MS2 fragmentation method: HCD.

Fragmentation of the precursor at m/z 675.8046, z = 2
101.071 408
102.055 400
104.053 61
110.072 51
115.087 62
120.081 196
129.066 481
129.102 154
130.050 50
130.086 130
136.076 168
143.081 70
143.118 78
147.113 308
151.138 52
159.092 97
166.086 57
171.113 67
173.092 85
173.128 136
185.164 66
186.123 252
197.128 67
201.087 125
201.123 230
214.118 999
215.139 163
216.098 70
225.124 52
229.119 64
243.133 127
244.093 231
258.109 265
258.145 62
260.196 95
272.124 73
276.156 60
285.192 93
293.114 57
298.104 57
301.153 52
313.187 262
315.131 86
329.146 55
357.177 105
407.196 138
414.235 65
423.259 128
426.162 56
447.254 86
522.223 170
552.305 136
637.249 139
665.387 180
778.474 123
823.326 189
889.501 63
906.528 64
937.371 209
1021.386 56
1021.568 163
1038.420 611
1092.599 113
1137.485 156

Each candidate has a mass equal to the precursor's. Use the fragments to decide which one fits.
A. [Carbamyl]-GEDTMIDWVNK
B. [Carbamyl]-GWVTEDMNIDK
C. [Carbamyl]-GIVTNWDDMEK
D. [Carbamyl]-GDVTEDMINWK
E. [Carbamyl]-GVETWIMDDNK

C.

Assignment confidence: very high
Peak labels:
mz,ion
102.055,E immonium
104.053,M immonium
129.102,y1-18
130.086,y1-17
147.113,y1
159.092,W immonium
173.128,int(VT-28)
186.123,a2
201.123,int(VT)
214.118,b2
216.098,int(TN)
258.145,y2-18
276.156,y2
285.192,a3
313.187,b3
407.196,y3
414.235,b4
522.223,y4
637.249,y5
823.326,y6
937.371,y7
1021.386,y8-17
1038.420,y8
1137.485,y9